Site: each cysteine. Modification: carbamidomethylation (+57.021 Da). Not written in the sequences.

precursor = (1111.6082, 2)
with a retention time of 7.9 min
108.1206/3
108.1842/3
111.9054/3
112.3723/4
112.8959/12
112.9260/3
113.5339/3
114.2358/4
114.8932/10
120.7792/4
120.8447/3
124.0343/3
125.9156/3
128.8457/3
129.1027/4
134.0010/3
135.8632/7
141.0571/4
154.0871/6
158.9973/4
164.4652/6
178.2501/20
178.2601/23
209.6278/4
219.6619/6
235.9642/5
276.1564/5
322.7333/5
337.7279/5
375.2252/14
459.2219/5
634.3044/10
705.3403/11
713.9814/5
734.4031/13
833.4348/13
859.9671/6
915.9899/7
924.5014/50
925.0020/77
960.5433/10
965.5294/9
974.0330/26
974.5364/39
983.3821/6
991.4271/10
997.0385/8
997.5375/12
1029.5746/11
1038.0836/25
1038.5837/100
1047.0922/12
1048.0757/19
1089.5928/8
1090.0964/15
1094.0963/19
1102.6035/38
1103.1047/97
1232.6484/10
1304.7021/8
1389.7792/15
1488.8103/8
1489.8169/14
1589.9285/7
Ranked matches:
1. KTSTTSKGKAKRDKASGDVKE: high, 90%
Mods: none
Chemical formula: C91H164N30O34
Calculated monoisotopic mass: 2221.2026 Da
Mass error: -0.3 ppm
Matched intensity: 57%
Source protein: Treacle protein (TCOF1, Q13428)
Position in protein: 1381-1401
Taxon: Homo sapiens
Annotation: y(2) 276.1564, y(3) 375.2252, y(6) 634.3044, y(7) 705.3403, b(7) 734.4031, y(8) 833.4348, b(18)-NH3^2 915.9899, b(18)^2 924.5014, b(18)^2 iso1 925.0020, b(19)-NH3^2 965.5294, b(19)^2 974.0330, b(19)^2 iso1 974.5364, y(19)^2 997.0385, y(19)^2 iso1 997.5375, b(20)-NH3^2 1029.5746, b(20)^2 1038.0836, p-H2O^2 1102.6035, p-NH3^2 1103.1047, y(11) 1232.6484, b(13) 1389.7792, y(14) 1488.8103, y(14) iso1 1489.8169

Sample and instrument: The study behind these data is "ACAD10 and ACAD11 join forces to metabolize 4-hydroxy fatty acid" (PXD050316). Sampled organism(s): Homo sapiens. Conditions of this sample: material: cell lysate affinity pull-down; extract: anti-HA pull-down. Protease for the digest: Glu-C. MS/MS on Orbitrap Fusion Lumos, fragmentation by HCD.